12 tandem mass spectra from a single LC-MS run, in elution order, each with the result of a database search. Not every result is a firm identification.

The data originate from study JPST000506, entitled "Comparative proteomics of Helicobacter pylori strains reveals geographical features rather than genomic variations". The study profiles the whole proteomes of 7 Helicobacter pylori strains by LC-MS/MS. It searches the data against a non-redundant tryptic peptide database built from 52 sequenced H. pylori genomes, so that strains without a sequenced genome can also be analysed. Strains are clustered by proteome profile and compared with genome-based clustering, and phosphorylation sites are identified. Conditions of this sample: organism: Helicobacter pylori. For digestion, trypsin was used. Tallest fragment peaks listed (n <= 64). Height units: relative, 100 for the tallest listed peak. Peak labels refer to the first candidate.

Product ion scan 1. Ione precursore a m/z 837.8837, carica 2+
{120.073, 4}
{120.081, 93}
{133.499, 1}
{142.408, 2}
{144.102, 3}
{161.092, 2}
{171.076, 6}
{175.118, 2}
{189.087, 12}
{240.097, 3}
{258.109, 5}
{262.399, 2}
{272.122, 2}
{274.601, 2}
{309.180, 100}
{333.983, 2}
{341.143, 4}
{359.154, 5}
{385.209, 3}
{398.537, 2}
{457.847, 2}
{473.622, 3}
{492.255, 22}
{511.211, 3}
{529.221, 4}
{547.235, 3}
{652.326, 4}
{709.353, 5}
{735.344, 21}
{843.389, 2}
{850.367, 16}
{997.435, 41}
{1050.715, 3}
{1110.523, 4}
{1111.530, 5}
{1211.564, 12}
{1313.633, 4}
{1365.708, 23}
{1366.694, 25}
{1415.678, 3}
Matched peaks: {"y(1)": 175.118, "y(4)": 492.255, "y(6)": 735.344, "y(7)": 850.367, "y(8)": 997.435, "y(9)": 1110.523, "y(10)": 1211.564, "b(2)": 189.087, "b(2)-18": 171.076, "b(3)-18": 258.109, "b(6)-18": 547.235, "a(2)": 161.092, "int NEP": 341.143, "Imm-F": 120.081}
Ranking:
#1 STSSTTIFN[Deamidated]NEPGYR (confidence 98%)
Calculated mass: 1673.7533 Da; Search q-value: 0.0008; Measured neutral mass: 1673.753 Da; Residues the ladder does not order: S1-T2, S3-T5, N10-E11, P12-Y14

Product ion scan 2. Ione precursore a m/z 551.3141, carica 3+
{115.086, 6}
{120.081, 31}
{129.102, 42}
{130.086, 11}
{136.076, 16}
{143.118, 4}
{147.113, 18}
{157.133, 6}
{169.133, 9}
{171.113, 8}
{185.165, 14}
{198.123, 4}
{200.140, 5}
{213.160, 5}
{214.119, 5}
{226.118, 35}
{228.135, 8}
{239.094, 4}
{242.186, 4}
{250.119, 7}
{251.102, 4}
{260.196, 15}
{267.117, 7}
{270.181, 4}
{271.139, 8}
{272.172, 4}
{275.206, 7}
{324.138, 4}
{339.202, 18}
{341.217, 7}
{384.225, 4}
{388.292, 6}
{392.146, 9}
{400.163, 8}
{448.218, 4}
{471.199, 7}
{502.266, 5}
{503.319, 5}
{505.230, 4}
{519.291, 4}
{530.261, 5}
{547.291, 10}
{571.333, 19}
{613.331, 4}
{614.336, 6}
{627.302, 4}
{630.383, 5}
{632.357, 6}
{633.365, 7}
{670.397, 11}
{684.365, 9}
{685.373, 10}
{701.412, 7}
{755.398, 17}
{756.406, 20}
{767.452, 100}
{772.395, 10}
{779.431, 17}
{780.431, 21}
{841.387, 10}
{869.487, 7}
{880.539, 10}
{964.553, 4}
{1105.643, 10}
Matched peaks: {"y(2)": 272.172, "y(4)": 571.333, "y(5)": 670.397, "y(6)": 767.452, "y(7)": 880.539, "y(9)": 1105.643, "b(2)": 171.113, "b(3)": 270.181, "b(4)": 384.225, "b(5)": 547.291, "b(7)": 772.395, "b(5)-17": 530.261, "b(6)-17": 627.302, "a(2)": 143.118, "a(3)": 242.186, "a(5)": 519.291, "int GVN": 271.139, "int PQI": 339.202, "int YPQI": 502.266, "Imm-Y": 136.076}
Ranking:
#1 LGVNYPQIPVNK[Carbamidomethyl]PR (confidence 75%)
#2 other (confidence 25%)
Measured neutral mass: 1650.920 Da

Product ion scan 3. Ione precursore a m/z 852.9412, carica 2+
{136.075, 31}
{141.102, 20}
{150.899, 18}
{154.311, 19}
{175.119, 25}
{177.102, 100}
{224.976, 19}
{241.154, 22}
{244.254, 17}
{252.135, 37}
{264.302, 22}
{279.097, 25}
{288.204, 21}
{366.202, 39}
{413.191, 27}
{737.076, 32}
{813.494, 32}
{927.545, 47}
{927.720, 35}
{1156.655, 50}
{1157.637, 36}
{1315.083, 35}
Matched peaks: {"y(1)": 175.119, "y(2)": 288.204, "y(7)": 813.494, "y(8)": 927.545, "y(10)": 1156.655, "b(2)": 279.097, "Imm-Y": 136.075}
Ranking:
#1 YDTPATQNGQNLIIR selected as M+1 (confidence 90%)
Calculated mass: 1702.8638 Da; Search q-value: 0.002; Measured neutral mass: 1703.868 Da (M+1 peak); Residues the ladder does not order: Y1-D2, T3-A5, T6-Q7, G9-I13

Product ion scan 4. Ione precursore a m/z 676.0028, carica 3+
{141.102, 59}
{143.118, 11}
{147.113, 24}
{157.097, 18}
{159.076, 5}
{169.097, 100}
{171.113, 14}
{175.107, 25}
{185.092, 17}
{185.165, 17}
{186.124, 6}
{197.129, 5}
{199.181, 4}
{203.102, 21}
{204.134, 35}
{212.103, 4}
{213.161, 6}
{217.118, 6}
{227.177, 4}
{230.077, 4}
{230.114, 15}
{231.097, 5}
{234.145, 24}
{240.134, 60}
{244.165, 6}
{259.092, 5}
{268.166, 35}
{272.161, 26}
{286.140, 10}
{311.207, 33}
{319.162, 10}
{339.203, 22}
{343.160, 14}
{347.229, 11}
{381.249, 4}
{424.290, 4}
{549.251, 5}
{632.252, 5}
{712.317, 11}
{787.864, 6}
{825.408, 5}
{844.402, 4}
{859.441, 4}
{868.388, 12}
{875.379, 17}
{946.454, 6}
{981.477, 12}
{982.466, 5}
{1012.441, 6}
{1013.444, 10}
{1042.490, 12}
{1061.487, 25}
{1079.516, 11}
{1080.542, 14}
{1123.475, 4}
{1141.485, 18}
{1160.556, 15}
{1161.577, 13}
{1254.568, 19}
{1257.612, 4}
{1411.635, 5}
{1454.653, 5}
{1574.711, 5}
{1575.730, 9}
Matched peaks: {"y(1)": 147.113, "y(2)": 234.145, "y(3)": 347.229, "y(7)": 946.454, "y(8)": 1061.487, "y(9)": 1160.556, "y(13)": 1574.711, "y(13)^2": 787.864, "y(14)^2": 844.402, "b(2)": 169.097, "b(3)": 240.134, "b(4)": 339.203, "b(11)": 1080.542, "y(2)-17": 217.118, "a(2)": 141.102, "a(4)": 311.207, "int AV-28": 143.118, "int AV": 171.113, "int VL-28": 185.165, "int VL": 213.161, "int PAV": 268.166, "int NEV": 343.160, "int PAVL": 381.249}
Ranking:
#1 APAVLGNNEVDEH[Carbamidomethyl]FELSK (confidence 45%)
#2 APAVLGNNEVDEHFE[Carbamidomethyl]LSK (confidence 15%)
#3 APAVLGNNEVDE[Carbamidomethyl]HFELSK (confidence 15%)
#4 other (confidence 25%)
Same sequence; the site is what is uncertain.
Measured neutral mass: 2024.987 Da

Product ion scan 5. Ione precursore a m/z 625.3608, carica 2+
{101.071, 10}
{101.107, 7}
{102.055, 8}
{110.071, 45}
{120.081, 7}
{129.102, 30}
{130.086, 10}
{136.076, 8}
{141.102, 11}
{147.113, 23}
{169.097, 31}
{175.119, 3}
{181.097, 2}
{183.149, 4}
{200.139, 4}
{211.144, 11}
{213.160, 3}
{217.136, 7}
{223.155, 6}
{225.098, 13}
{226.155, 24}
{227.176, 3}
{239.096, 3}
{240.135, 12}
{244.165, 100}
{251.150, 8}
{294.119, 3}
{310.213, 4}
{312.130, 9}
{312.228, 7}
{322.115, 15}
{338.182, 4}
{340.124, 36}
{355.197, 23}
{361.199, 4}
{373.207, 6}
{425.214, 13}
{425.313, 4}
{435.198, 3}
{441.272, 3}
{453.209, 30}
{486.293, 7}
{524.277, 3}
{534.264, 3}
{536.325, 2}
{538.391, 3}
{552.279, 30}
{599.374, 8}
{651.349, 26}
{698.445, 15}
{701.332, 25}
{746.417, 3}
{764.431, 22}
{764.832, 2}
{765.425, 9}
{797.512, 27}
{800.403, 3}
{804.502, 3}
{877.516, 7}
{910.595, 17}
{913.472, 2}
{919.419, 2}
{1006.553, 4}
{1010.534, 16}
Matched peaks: {"y(1)": 147.113, "y(2)": 244.165, "y(3)": 373.207, "y(4)": 486.293, "y(5)": 599.374, "y(6)": 698.445, "y(7)": 797.512, "y(8)": 910.595, "b(3)": 340.124, "b(4)": 453.209, "b(5)": 552.279, "b(6)": 651.349, "b(7)": 764.431, "b(8)": 877.516, "b(9)": 1006.553, "y(1)-18": 129.102, "y(1)-17": 130.086, "y(2)-18": 226.155, "y(3)-18": 355.197, "b(3)-18": 322.115, "b(4)-18": 435.198, "b(5)-18": 534.264, "b(7)-18": 746.417, "a(3)": 312.130, "a(4)": 425.214, "int LV": 213.160, "int HL-28": 223.155, "int SH": 225.098, "int LI": 227.176, "int HL": 251.150, "int LVV": 312.228, "int SHL": 338.182, "int LVVL": 425.313, "Imm-K": 101.107, "Imm-E": 102.055, "Imm-H": 110.071}
Ranking:
#1 N[Deamidated]SHLVVLIEPK (confidence 99%)
Calculated mass: 1248.7078 Da; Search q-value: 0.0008; Measured neutral mass: 1248.707 Da; Residues the ladder does not order: N1-H3

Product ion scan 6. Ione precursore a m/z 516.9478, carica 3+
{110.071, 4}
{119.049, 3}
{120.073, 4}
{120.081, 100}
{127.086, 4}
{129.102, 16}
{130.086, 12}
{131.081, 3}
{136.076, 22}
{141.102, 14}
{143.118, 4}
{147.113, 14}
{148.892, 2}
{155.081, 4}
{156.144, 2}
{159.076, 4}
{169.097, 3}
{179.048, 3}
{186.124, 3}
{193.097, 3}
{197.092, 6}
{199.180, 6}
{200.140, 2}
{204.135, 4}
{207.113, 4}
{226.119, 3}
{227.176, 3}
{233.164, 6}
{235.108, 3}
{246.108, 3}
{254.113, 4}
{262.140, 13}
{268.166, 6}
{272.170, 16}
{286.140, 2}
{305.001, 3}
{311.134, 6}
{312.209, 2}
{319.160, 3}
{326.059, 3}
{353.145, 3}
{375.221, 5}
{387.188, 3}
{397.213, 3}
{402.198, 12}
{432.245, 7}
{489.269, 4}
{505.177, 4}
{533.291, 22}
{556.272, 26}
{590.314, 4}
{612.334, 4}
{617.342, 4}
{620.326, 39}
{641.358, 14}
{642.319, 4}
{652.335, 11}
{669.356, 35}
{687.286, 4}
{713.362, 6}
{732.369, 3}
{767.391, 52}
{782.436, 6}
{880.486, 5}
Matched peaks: {"y(1)": 147.113, "y(2)": 262.140, "y(3)": 375.221, "y(4)": 432.245, "y(5)": 533.291, "y(6)": 620.326, "y(7)": 767.391, "y(8)": 880.486, "b(1)": 186.124, "b(3)": 402.198, "b(5)": 556.272, "b(6)": 669.356, "b(7)": 782.436, "y(1)-18": 129.102, "y(1)-17": 130.086, "b(6)-17": 652.335, "a(6)": 641.358, "int PG-28": 127.086, "int TG-28": 131.081, "int PG": 155.081, "int TG": 159.076, "int LL-28": 199.180, "int FS-28": 207.113, "int LL": 227.176, "int FS": 235.108, "int STG": 246.108, "int PGL": 268.166, "int GLD": 286.140, "int TGLD": 387.188, "Imm-F": 120.081}
Ranking:
#1 [Carbamidomethyl]-KSEPGLLFSTGLDK (confidence 80%)
#2 K[Carbamidomethyl]SEPGLLFSTGLDK (confidence 10%)
#3 other (confidence 10%)
Same sequence; the site is what is uncertain.
Measured neutral mass: 1547.822 Da

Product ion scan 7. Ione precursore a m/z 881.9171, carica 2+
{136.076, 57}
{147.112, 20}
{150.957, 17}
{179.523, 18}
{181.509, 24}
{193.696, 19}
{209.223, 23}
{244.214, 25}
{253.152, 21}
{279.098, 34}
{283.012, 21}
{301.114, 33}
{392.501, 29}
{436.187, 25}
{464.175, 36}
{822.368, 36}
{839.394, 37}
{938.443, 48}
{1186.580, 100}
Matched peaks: {"y(1)": 147.112, "y(7)": 839.394, "y(8)": 938.443, "y(10)": 1186.580, "b(2)": 279.098, "b(4)": 464.175, "y(7)-17": 822.368, "int DAN": 301.114, "Imm-Y": 136.076}
Ranking:
#1 YDANITFVSQAAYD[Carbamidomethyl]K (confidence 35%)
#2 other (confidence 65%)
Measured neutral mass: 1761.820 Da

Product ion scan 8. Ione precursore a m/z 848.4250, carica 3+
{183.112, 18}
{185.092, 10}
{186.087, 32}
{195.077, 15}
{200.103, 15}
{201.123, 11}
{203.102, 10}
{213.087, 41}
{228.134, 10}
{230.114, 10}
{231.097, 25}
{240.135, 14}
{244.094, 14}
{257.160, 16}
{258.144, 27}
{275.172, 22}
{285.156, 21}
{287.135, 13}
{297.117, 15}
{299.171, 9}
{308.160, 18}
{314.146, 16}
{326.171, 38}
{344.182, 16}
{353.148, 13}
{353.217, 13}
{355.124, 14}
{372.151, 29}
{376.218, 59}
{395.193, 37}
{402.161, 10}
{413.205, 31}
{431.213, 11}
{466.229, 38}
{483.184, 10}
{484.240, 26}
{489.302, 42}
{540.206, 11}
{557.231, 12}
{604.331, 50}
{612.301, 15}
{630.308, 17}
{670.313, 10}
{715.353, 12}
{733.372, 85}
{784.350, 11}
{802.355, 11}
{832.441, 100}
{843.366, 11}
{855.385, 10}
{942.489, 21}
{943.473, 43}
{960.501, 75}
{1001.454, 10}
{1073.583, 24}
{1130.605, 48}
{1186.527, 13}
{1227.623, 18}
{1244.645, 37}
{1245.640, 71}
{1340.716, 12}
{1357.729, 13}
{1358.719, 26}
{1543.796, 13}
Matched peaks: {"y(2)": 275.172, "y(3)": 376.218, "y(4)": 489.302, "y(5)": 604.331, "y(6)": 733.372, "y(7)": 832.441, "y(8)": 960.501, "y(9)": 1073.583, "y(10)": 1130.605, "y(11)": 1244.645, "y(12)": 1357.729, "b(2)": 231.097, "b(3)": 344.182, "b(4)": 431.213, "b(6)": 630.308, "b(8)": 802.355, "b(10)": 1001.454, "b(12)": 1186.527, "y(2)-18": 257.160, "y(2)-17": 258.144, "y(8)-18": 942.489, "y(8)-17": 943.473, "y(11)-17": 1227.623, "y(12)-17": 1340.716, "b(2)-18": 213.087, "b(3)-18": 326.171, "b(4)-18": 413.205, "b(5)-18": 484.240, "b(6)-18": 612.301, "b(8)-18": 784.350, "b(9)-18": 855.385, "a(2)": 203.102, "int IS-18": 183.112, "int QG": 186.087, "int AQ": 200.103, "int IS": 201.123, "int LN": 228.134, "int TQ": 230.114, "int QN[Deamidated]": 244.094, "int LNG": 285.156, "int SAQ": 287.135, "int GQL": 299.171, "int QGQ": 314.146, "int AQN[Deamidated]G": 372.151, "int SAQN[Deamidated]": 402.161}
Ranking:
#1 ETISAQN[Deamidated]GAQGQLNGLQVEDLTQK (confidence 95%)
Calculated mass: 2542.2511 Da; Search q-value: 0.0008; Measured neutral mass: 2542.253 Da; Residues the ladder does not order: E1-T2, A5-Q6, N7-G8, A9-Q10, G11-Q12, Q23-K24

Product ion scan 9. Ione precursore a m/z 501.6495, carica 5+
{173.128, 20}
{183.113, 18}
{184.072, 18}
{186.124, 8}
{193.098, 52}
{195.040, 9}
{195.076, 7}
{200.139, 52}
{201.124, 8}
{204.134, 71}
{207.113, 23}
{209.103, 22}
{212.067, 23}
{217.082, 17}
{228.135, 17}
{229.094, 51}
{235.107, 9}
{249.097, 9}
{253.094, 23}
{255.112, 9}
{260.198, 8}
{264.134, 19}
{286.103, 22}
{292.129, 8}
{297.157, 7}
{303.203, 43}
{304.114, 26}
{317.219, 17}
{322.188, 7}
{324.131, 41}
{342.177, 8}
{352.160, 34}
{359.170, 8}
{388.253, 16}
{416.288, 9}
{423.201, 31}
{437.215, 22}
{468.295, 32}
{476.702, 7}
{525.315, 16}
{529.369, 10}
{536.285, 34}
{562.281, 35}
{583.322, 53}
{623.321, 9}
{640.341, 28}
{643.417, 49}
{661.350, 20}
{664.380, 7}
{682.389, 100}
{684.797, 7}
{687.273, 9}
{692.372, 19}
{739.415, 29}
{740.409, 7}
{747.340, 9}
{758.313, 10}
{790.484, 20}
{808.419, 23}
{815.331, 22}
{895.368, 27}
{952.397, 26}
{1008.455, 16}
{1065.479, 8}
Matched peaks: {"y(2)": 260.198, "y(4)": 468.295, "y(5)": 583.322, "y(6)": 682.389, "y(6)^3": 228.135, "b(2)": 292.129, "b(5)": 687.273, "b(6)": 815.331, "b(7)": 952.397, "b(7)^2": 476.702, "b(8)": 1065.479, "b(11)^2": 684.797, "y(6)-18": 664.380, "a(2)": 264.134, "int SES-18": 286.103, "int SES": 304.114, "int HAI": 322.188, "int DHA": 324.131, "int INN": 342.177, "int VDH": 352.160, "int VDHA": 423.201, "int DHAI": 437.215}
Ranking:
#1 [Carbamidomethyl]-AYEHEQHISESINNIVDHAIK (confidence 30%)
#2 AYEH[Carbamidomethyl]EQHISESINNIVDHAIK (confidence 20%)
#3 AYEHE[Carbamidomethyl]QHISESINNIVDHAIK (confidence 5%)
#4 AYE[Carbamidomethyl]HEQHISESINNIVDHAIK (confidence 5%)
#5 other (confidence 40%)
Same sequence; the site is what is uncertain.
Measured neutral mass: 2503.211 Da

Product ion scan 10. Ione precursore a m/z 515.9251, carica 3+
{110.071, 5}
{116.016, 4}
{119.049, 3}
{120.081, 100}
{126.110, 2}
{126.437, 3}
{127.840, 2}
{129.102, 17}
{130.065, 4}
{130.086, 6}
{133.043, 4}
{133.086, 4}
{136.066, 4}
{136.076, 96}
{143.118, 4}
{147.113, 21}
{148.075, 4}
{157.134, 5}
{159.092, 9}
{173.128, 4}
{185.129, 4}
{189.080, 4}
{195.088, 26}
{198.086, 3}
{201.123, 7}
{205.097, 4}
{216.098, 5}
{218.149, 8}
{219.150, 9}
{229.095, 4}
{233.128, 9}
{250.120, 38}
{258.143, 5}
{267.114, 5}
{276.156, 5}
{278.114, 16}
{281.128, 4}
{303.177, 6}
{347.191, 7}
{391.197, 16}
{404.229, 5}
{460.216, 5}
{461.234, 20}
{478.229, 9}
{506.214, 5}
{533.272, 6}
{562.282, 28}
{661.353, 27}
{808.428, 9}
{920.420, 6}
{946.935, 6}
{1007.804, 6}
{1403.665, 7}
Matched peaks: {"y(1)": 147.113, "y(2)": 276.156, "y(3)": 347.191, "y(4)": 461.234, "y(5)": 562.282, "y(6)": 661.353, "y(7)": 808.428, "b(2)": 278.114, "b(3)": 391.197, "b(4)": 478.229, "y(1)-18": 129.102, "y(1)-17": 130.086, "y(2)-18": 258.143, "b(4)-18": 460.216, "a(2)": 250.120, "int LS-28": 173.128, "int TN-18": 198.086, "int LS": 201.123, "int TN": 216.098, "Imm-F": 120.081, "Imm-Y": 136.076}
Ranking:
#1 [Carbamidomethyl]-GYLSPYFVTNAEK (confidence 70%)
#2 other (confidence 30%)
Measured neutral mass: 1544.753 Da

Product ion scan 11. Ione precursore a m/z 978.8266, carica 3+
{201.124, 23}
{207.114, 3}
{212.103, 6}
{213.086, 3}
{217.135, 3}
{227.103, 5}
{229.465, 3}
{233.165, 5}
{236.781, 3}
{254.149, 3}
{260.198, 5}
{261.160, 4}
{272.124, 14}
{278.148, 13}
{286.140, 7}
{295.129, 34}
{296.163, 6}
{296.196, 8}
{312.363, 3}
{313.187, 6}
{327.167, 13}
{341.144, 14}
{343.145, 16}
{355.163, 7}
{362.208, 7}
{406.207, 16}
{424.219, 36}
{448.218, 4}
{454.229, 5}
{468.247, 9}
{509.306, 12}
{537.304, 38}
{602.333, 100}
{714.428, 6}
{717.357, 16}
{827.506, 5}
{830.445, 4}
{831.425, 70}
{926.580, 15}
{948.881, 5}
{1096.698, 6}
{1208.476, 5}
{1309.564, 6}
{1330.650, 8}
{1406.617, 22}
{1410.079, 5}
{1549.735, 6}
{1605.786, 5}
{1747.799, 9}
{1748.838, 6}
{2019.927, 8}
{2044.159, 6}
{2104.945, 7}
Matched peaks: {"y(2)": 260.198, "y(5)": 602.333, "y(6)": 717.357, "y(7)": 830.445, "y(12)": 1330.650, "b(2)": 201.124, "b(3)-18": 296.196, "b(5)-18": 468.247, "int DGV": 272.124, "int IDG": 286.140, "int PNM": 343.145}
Ranking:
#1 VTIDGVAQNGNIFHHDANTVIDPNMIK selected as M+1 (confidence 60%)
#2 other (confidence 40%)
Measured neutral mass: 2933.458 Da (M+1 peak)

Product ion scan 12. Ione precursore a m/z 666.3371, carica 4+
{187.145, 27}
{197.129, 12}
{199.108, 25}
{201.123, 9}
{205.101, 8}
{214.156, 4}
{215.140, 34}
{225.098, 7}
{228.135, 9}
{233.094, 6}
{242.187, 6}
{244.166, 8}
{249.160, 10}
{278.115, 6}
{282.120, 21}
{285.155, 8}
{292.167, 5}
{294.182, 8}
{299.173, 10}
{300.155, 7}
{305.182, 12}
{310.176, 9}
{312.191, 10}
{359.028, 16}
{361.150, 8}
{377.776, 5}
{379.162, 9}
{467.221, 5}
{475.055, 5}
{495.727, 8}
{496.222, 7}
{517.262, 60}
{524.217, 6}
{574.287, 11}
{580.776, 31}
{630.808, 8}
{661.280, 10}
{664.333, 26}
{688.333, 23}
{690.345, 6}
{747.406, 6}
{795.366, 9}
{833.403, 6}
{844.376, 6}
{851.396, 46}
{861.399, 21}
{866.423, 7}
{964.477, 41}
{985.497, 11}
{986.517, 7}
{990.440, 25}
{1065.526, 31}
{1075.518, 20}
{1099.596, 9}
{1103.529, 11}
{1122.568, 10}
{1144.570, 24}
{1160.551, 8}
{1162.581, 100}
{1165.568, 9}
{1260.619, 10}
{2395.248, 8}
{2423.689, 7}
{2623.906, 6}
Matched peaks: {"y(2)": 310.176, "y(4)": 574.287, "y(5)": 688.333, "y(6)": 851.396, "y(7)": 964.477, "y(8)": 1065.526, "y(9)": 1162.581, "b(2)": 282.120, "b(4)": 524.217, "b(5)": 661.280, "b(7)": 861.399, "b(8)": 990.440, "b(8)^2": 495.727, "b(9)": 1103.529, "b(10)": 1160.551, "b(10)^2": 580.776, "y(2)-18": 292.167, "y(9)-18": 1144.570, "b(7)-17": 844.376, "a(7)": 833.403, "int TI-28": 187.145, "int TI-18": 197.129, "int PT": 199.108, "int SI": 201.123, "int TI": 215.140, "int HS": 225.098, "int VQ": 228.135, "int YN": 278.115, "int GVQ": 285.155, "int IPT-18": 294.182, "int EIG": 300.155, "int IPT": 312.191, "int YNT-18": 361.150, "int YNT": 379.162, "int PTIYNT": 690.345}
Ranking:
#1 [Carbamidomethyl]-SHNQHSIEIGVQIPTIYNTYYK (confidence 40%)
#2 SH[Carbamidomethyl]NQHSIEIGVQIPTIYNTYYK (confidence 30%)
#3 other (confidence 30%)
Same sequence; the site is what is uncertain.
Measured neutral mass: 2661.319 Da